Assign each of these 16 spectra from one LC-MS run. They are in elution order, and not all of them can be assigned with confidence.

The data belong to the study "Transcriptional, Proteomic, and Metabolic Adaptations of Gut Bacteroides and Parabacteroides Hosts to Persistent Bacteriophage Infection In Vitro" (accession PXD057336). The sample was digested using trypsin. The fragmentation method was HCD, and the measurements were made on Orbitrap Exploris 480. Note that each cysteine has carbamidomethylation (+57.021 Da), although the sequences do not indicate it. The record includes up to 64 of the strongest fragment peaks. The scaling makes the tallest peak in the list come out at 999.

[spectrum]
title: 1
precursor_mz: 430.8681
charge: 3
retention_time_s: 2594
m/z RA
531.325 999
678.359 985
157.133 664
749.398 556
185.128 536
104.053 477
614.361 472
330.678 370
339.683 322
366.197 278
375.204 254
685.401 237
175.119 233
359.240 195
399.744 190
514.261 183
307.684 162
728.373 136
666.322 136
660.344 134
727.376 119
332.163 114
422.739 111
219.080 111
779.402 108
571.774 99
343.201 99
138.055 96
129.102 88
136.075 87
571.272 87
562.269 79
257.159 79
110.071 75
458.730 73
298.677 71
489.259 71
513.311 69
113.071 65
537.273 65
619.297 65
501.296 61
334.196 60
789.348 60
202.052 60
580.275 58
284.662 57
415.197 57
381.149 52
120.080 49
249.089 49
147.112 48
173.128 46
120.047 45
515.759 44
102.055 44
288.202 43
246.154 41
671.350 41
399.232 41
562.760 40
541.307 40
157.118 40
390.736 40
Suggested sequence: MENHIETNFR
Probability correct: 90%
Mods: none
Chemical formula: C54H83N17O18S
Bonds covered: 7 of 9
Neutral mass: 1289.582 Da
Fragment ions: 104.053 imm. M, 175.119 y1, 666.322 y5, 779.402 y6, 571.774 y9-NH3 2+, 571.272 y9-H2O 2+, 110.071 imm. H, 458.730 y7 2+, 537.273 y4, 580.275 y9 2+, 120.080 imm. F, 515.759 y8 2+, 102.055 imm. E
Probable second peptide in the scan: LAM[Oxidation]TAAIR/2 at m/z 431.74, with 185.128 b2, 288.202 y2, 332.163 b3, 359.240 y3, 531.325 y5, 678.359 y6, 749.398 y7

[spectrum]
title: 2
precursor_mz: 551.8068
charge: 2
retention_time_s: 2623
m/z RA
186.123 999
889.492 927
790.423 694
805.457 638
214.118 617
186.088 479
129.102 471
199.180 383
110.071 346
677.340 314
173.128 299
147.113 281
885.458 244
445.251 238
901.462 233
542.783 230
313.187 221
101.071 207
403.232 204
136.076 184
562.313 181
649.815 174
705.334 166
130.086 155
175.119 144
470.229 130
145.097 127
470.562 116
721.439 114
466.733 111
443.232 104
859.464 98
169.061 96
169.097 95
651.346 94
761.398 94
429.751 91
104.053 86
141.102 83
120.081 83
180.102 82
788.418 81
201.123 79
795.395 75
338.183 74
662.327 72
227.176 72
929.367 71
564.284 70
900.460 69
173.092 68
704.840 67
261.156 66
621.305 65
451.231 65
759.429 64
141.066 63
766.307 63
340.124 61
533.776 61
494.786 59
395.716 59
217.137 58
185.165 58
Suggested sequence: NVVLDQMRK
Probability correct: 99%
Mods: none
Chemical formula: C46H83N15O14S
Bonds covered: 6 of 8
Neutral mass: 1101.599 Da
Fragment ions: 186.123 a2, 889.492 y7, 790.423 y6, 214.118 b2, 129.102 y1-H2O, 677.340 y5, 147.113 y1, 445.251 y7 2+, 313.187 b3, 101.071 imm. Q, 562.313 y4, 130.086 y1-NH3, 651.346 b6-H2O, 104.053 imm. M, 494.786 y8 2+, 395.716 y6 2+

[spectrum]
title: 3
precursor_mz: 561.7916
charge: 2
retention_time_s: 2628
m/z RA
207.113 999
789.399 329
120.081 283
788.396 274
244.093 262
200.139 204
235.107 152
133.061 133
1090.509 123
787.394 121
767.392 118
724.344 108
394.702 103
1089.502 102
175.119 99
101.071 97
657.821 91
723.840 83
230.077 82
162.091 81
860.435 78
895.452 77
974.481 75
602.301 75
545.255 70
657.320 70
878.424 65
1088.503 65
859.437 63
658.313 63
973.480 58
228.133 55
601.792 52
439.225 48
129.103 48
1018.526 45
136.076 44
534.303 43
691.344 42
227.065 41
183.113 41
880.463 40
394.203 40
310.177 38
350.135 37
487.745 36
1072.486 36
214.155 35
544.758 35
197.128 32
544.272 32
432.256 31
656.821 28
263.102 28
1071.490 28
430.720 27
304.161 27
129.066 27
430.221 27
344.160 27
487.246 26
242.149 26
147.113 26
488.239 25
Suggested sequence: NLQGAETVYK
Probability correct: 90%
Mods: none
Chemical formula: C49H79N13O17
Bonds covered: 4 of 9
Neutral mass: 1121.569 Da
Fragment ions: 200.139 a2, 767.392 y7, 101.071 imm. Q, 895.452 y8, 878.424 y8-NH3, 228.133 b2, 439.225 y8-H2O 2+, 129.103 y1-H2O, 136.076 imm. Y, 310.177 y2, 147.113 y1

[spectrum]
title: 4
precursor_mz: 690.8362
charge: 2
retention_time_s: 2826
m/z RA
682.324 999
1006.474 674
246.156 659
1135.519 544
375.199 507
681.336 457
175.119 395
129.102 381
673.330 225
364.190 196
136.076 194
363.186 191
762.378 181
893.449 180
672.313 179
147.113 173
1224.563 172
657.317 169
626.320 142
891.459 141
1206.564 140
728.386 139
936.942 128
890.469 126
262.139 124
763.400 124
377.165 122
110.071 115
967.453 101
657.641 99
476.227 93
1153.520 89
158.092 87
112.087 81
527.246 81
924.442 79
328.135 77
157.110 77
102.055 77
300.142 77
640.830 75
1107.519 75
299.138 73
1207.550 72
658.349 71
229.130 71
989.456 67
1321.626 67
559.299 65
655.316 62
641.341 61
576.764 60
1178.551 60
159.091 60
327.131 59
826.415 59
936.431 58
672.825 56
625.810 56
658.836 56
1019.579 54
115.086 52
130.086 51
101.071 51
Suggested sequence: RAWSGGIYDEAR
Probability correct: 99%
Mods: none
Chemical formula: C60H89N19O19
Bonds covered: 8 of 11
Neutral mass: 1379.658 Da
Fragment ions: 682.324 p-NH3 2+, 1006.474 b9, 246.156 y2, 1135.519 b10, 375.199 y3, 175.119 y1, 136.076 imm. Y, 1224.563 y11, 891.459 b8, 1206.564 b11, 728.386 b7, 967.453 y9, 1153.520 y10, 158.092 y1-NH3, 112.087 imm. R-NH3, 157.110 y1-H2O, 102.055 imm. E, 1107.519 a10, 1207.550 y11-NH3, 229.130 y2-NH3, 989.456 b9-NH3, 159.091 imm. W

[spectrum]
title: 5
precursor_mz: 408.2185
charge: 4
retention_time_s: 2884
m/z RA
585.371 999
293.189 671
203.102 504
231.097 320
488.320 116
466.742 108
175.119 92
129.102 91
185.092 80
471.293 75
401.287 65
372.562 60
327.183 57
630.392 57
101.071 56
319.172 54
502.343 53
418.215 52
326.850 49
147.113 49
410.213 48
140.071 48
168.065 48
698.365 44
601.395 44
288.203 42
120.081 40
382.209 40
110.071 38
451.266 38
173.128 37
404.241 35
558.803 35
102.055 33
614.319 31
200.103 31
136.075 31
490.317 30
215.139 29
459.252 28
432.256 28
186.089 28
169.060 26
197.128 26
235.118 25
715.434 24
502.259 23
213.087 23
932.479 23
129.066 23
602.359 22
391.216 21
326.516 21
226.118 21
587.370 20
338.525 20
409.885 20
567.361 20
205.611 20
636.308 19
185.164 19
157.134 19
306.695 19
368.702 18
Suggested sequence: NSIAQIAPHYTMKR
Probability correct: 80%
Competing matches: NSIAQIAPHFTM[Oxidation]KR 10%
Neutral mass: 1628.845 Da
Fragment ions for the leading candidate: 175.119 y1, 101.071 imm. Q, 418.215 y6 2+, 698.365 y5, 110.071 imm. H, 558.803 y9 2+, 614.319 y10-NH3 2+, 136.075 imm. Y, 502.259 y8 2+

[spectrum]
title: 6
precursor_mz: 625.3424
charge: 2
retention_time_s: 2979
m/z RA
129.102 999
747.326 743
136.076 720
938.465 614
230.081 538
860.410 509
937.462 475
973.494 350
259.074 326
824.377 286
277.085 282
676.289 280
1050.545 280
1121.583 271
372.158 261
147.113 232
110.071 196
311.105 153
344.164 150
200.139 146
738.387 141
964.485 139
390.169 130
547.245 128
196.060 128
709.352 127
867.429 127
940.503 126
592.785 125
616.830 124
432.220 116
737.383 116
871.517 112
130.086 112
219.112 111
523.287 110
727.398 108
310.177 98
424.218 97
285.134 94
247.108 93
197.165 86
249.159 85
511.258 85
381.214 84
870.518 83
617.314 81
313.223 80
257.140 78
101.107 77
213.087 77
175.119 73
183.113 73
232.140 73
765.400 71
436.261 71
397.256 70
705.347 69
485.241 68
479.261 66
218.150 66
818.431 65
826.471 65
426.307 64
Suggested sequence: KALLDADVNYK
Probability correct: 99%
Mods: none
Chemical formula: C56H92N14O18
Bonds covered: 9 of 10
Neutral mass: 1248.670 Da
Fragment ions: 129.102 y1-H2O, 136.076 imm. Y, 937.462 y8, 824.377 y7, 1050.545 y9, 1121.583 y10, 147.113 y1, 200.139 b2, 709.352 y6, 940.503 b9, 616.830 p-NH3 2+, 130.086 y1-NH3, 523.287 y4, 727.398 b7, 310.177 y2, 424.218 y3, 313.223 b3, 101.107 a1, 183.113 b2-NH3, 826.471 b8, 426.307 b4
Probable second peptide in the scan: EM[Oxidation]ILAEDAEGR/2 at m/z 625.29, with 175.119 y1, 232.140 y2, 277.085 b2, 390.169 b3, 432.220 y4, 547.245 y5, 676.289 y6, 747.326 y7, 860.410 y8, 973.494 y9

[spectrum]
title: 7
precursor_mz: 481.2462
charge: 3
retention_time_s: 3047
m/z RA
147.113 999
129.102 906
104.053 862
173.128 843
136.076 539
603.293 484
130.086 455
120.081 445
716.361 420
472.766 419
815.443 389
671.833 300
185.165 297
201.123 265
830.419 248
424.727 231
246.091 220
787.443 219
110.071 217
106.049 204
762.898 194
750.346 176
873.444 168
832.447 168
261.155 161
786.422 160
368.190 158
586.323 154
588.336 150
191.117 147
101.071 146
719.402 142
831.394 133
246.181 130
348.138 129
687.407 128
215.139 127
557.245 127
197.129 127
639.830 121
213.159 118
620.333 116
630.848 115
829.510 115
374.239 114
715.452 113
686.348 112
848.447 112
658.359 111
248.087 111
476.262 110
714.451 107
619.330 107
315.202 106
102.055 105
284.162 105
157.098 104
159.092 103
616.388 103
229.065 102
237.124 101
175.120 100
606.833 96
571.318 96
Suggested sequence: VGGAFHSPLM[Oxidation]NPAK
Probability correct: 90%
Mods: oxidation on M10
Chemical formula: C64H100N18O18S
Bonds covered: 6 of 13
Neutral mass: 1440.717 Da
Fragment ions: 147.113 y1, 129.102 a2, 104.053 imm. M, 130.086 y1-NH3, 120.081 imm. F, 671.833 y13 2+, 201.123 y2-NH3, 424.727 b9-H2O 2+, 110.071 imm. H, 873.444 y8, 786.422 y7, 639.830 y13-CH4SO 2+, 848.447 b9-H2O, 315.202 y3, 157.098 b2

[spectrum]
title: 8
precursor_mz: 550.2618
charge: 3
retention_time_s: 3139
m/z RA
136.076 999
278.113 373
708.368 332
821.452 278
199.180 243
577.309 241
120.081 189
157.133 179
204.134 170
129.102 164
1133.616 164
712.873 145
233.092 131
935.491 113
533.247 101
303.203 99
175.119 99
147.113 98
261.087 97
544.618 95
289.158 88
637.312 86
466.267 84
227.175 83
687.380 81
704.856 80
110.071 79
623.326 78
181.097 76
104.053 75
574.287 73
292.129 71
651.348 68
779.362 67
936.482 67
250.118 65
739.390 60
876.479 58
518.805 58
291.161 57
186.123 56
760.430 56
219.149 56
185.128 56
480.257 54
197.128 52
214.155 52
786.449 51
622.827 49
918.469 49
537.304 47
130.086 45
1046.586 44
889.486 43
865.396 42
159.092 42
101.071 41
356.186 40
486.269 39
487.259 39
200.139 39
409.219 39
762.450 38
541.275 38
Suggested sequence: AIASHCVMSDPASFR
Probability correct: 90%
Mods: only the fixed ones
Chemical formula: C69H109N21O22S2
Bonds covered: 6 of 14
Neutral mass: 1647.764 Da
Fragment ions: 577.309 y5, 120.081 imm. F, 157.133 a2, 175.119 y1, 289.158 y5 2+, 110.071 imm. H, 104.053 imm. M, 779.362 y7, 185.128 b2, 480.257 b5, 409.219 y3
Probable second peptide in the scan: YNLGNAYVGK/2 at m/z 549.78, with 147.113 y1, 204.134 y2, 278.113 b2, 303.203 y3, 466.267 y4, 537.304 y5, 651.348 y6, 708.368 y7, 821.452 y8, 935.491 y9

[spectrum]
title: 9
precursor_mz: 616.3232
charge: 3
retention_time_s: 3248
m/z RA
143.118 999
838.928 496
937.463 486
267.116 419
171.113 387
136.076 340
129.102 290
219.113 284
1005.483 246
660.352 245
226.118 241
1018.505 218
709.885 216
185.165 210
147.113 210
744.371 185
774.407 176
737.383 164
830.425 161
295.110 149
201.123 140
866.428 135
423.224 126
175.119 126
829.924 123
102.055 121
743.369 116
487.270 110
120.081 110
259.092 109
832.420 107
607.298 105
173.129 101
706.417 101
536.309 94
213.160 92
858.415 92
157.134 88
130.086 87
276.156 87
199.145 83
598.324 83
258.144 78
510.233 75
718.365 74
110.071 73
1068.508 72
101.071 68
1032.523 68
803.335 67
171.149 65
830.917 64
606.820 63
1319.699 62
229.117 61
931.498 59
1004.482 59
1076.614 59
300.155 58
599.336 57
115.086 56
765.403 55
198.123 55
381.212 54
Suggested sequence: AVEEVNENQKGILFEK
Probability correct: 99%
Mods: none
Chemical formula: C81H131N21O28
Bonds covered: 10 of 15
Protein's organism: Bacteroides intestinalis
Neutral mass: 1845.948 Da
Fragment ions: 143.118 a2, 838.928 y14 2+, 171.113 b2, 129.102 y1-H2O, 660.352 y11 2+, 709.885 y12 2+, 147.113 y1, 774.407 y13 2+, 830.425 y14-H2O 2+ isotope, 423.224 y3, 829.924 y14-H2O 2+, 102.055 imm. E, 120.081 imm. F, 706.417 y6, 536.309 y4, 130.086 y1-NH3, 276.156 y2, 258.144 y2-H2O, 101.071 imm. Q, 1319.699 y11, 1076.614 y9, 300.155 b3, 765.403 y13-H2O 2+

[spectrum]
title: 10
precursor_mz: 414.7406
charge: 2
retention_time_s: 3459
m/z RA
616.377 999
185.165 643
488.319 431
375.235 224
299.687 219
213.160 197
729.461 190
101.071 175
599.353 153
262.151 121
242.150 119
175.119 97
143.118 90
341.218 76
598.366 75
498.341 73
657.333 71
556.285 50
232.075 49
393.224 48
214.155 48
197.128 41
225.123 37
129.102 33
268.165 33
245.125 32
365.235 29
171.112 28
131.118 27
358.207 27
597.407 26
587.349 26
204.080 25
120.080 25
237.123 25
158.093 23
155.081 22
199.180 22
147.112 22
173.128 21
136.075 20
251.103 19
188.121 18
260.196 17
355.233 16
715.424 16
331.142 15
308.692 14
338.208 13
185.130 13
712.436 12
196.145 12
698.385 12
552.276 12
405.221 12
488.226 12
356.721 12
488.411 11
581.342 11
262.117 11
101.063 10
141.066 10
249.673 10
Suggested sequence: CAVPLLR
Probability correct: 85%
Mods: only the fixed ones
Chemical formula: C36H65N11O9S
Bonds covered: 3 of 6
Neutral mass: 827.467 Da
Fragment ions: 175.119 y1, 498.341 y4, 232.075 b2, 597.407 y5, 204.080 a2, 158.093 y1-NH3, 331.142 b3, 249.673 y4 2+
Probable second peptide in the scan: VLQILSR/2 at m/z 414.77, with 213.160 b2, 262.151 y2, 341.218 b3, 375.235 y3, 488.319 y4, 616.377 y5, 729.461 y6

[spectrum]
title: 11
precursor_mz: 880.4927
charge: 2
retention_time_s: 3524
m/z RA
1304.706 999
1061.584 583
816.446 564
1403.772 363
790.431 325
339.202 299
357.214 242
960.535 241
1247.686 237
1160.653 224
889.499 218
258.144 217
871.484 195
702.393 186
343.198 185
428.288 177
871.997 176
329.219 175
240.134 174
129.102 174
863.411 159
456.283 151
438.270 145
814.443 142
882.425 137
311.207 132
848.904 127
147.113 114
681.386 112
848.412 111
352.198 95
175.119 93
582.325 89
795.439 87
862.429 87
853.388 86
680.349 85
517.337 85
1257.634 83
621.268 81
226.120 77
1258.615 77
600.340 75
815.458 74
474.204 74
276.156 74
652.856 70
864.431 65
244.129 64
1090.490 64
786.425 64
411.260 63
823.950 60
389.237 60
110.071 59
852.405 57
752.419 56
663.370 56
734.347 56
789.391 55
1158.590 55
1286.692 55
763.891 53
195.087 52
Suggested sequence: LGSVVGSVTAVSGEKLEK
Probability correct: 99%
Mods: none
Chemical formula: C76H134N20O27
Bonds covered: 15 of 17
Neutral mass: 1758.971 Da
Fragment ions: 1304.706 y13, 1061.584 y10, 1403.772 y14, 790.431 y7, 339.202 b4-H2O, 357.214 b4, 960.535 y9, 1247.686 y12, 1160.653 y11, 889.499 y8, 258.144 b3, 871.484 b10, 702.393 y14 2+, 343.198 int. GSVV, 428.288 a5, 329.219 a4, 240.134 b3-H2O, 129.102 y1-H2O, 456.283 b5, 438.270 b5-H2O, 147.113 y1, 681.386 b8-H2O, 582.325 b7-H2O, 795.439 y16 2+, 517.337 y4, 226.120 int. GSV-H2O, 600.340 b7, 276.156 y2, 652.856 y13 2+, 244.129 int. GSV, 823.950 y17 2+, 389.237 y3, 1286.692 y13-H2O

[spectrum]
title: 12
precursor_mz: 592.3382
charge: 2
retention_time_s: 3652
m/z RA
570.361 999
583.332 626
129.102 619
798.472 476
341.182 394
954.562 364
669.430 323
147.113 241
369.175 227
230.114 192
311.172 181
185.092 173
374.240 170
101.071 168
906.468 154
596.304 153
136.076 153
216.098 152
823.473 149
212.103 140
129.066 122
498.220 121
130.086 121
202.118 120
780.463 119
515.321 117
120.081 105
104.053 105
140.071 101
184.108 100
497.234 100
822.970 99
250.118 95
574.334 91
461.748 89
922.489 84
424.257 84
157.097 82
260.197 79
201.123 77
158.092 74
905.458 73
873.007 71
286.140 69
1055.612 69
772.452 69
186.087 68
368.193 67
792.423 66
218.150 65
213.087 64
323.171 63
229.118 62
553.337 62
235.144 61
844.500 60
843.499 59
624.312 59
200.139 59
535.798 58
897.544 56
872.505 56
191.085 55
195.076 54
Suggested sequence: QTGVEVPVNLK
Probability correct: 99%
Mods: none
Chemical formula: C52H90N14O17
Bonds covered: 9 of 10
Neutral mass: 1182.662 Da
Fragment ions: 570.361 y5, 583.332 p-H2O 2+, 129.102 y1-H2O, 798.472 y7, 954.562 y9, 669.430 y6, 147.113 y1, 369.175 b4-NH3, 230.114 b2, 311.172 int. PVN, 374.240 y3, 101.071 a1, 906.468 b9-H2O, 596.304 b6-H2O, 212.103 b2-H2O, 498.220 b5-NH3, 130.086 y1-NH3, 202.118 a2, 780.463 y7-H2O, 497.234 b5-H2O, 424.257 int. PVNL, 157.097 int. GV, 260.197 y2, 201.123 int. VE-CO, 286.140 int. GVE, 1055.612 y10, 368.193 b4-H2O, 792.423 b8-H2O, 213.087 b2-NH3, 229.118 int. VE, 553.337 y5-NH3, 897.544 y8

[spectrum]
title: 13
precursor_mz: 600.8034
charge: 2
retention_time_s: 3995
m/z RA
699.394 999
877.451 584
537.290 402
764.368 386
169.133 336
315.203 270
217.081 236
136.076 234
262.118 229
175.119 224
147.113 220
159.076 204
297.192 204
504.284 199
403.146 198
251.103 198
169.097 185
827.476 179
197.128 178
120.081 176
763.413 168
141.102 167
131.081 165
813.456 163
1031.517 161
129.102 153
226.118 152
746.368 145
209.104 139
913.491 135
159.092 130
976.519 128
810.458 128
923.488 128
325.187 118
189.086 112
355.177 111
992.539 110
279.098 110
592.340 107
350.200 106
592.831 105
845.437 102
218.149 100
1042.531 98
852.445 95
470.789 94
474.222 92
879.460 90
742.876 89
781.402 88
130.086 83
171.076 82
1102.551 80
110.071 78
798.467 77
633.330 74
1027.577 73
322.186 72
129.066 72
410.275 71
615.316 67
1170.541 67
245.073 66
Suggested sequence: SAEDVPWAVAR
Probability correct: 99%
Mods: none
Chemical formula: C53H81N15O17
Bonds covered: 5 of 10
Neutral mass: 1199.592 Da
Fragment ions: 699.394 y6, 175.119 y1, 159.076 b2, 403.146 b4, 131.081 a2, 913.491 y8, 159.092 imm. W, 355.177 int. PWA, 350.200 y6 2+, 1042.531 y9, 798.467 y7
Probable second peptide in the scan: AGPVLMEPIM[Oxidation]K/2 at m/z 601.32, with 129.066 b2, 147.113 y1, 226.118 b3, 325.187 b4, 504.284 y4, 633.330 y5, 764.368 y6, 877.451 y7, 976.519 y8

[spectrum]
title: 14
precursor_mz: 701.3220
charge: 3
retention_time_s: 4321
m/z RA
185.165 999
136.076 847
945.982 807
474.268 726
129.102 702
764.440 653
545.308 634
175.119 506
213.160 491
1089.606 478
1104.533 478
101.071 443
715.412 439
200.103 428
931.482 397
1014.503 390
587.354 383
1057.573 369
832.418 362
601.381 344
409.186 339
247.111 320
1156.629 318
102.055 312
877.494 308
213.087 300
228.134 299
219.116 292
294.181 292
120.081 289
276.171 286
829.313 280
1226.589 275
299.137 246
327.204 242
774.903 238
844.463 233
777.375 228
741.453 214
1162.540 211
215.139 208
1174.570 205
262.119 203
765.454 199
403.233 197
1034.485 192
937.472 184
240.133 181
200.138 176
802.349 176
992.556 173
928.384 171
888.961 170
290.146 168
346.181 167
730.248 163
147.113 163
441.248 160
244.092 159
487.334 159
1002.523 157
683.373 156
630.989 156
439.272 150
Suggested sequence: YYGGCEVVDQSEQIAIDR
Probability correct: 99%
Mods: only the fixed ones
Chemical formula: C89H136N24O33S
Bonds covered: 11 of 17
Neutral mass: 2100.944 Da
Fragment ions: 136.076 imm. Y, 474.268 y4, 175.119 y1, 101.071 imm. Q, 715.412 y6, 931.482 y8, 587.354 y5, 102.055 imm. E, 294.181 y5 2+, 829.313 b7, 299.137 a2, 844.463 y7, 1174.570 y10, 403.233 y3, 928.384 b8, 290.146 y2, 730.248 b6
Probable second peptide in the scan: VINLDKDSEPDIYNAIKR/3 at m/z 701.71, with 213.160 b2, 327.204 b3, 487.334 y4, 601.381 y5, 764.440 y6, 992.556 y8, 1089.606 y9, 1226.589 b11

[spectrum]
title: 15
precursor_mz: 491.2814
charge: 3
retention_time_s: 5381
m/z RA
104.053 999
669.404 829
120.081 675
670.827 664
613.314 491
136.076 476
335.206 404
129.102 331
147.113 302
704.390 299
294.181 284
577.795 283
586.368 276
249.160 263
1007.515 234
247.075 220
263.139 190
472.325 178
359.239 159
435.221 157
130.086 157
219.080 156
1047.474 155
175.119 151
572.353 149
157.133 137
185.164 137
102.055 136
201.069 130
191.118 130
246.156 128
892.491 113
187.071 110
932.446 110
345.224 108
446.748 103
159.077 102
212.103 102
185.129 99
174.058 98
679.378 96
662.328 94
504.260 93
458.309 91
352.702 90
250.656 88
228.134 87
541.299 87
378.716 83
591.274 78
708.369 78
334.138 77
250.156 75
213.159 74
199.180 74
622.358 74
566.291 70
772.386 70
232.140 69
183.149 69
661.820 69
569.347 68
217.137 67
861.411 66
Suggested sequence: IAVGAEYVPNLLGR
Probability correct: 99%
Mods: none
Chemical formula: C67H110N18O19
Bonds covered: 8 of 13
Neutral mass: 1470.822 Da
Fragment ions: 669.404 y6, 136.076 imm. Y, 335.206 y6 2+, 175.119 y1, 572.353 y5, 157.133 a2, 102.055 imm. E, 345.224 y3, 185.129 b2, 458.309 y4, 228.134 int. AVG, 541.299 b6, 232.140 y2

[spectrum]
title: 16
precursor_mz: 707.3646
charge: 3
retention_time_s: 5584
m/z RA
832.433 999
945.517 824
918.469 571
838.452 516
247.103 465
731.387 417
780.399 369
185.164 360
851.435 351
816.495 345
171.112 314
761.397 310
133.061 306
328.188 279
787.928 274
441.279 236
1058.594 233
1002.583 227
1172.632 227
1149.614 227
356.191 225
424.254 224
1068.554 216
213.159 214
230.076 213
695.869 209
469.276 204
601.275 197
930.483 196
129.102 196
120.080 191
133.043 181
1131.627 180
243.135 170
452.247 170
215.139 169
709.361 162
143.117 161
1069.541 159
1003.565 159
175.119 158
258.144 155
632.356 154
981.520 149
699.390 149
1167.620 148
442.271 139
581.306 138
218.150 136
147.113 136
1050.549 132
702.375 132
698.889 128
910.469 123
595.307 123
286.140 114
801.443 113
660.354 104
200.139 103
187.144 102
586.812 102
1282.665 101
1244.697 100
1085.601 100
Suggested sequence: NGLCTIAAFNKEVNEQLAK
Probability correct: 99%
Mods: only the fixed ones
Chemical formula: C91H150N26O30S
Bonds covered: 12 of 18
Protein's organism: Bacteroides intestinalis
Neutral mass: 2119.072 Da
Fragment ions: 918.469 y16 2+, 838.452 y15 2+, 731.387 y13 2+, 787.928 y14 2+, 441.279 y4-H2O, 1172.632 y10, 695.869 y12 2+, 930.483 y8, 129.102 y1-H2O, 120.080 imm. F, 133.043 imm. C(cam), 218.150 y2, 147.113 y1, 702.375 y6, 801.443 y7, 660.354 y11 2+, 200.139 y2-H2O, 586.812 y10 2+
Probable second peptide in the scan: LGANLLAECLALR/2 at m/z 707.39, with 171.112 b2, 175.119 y1, 356.191 b4, 469.276 b5, 632.356 y5, 761.397 y6, 832.433 y7, 945.517 y8, 1058.594 y9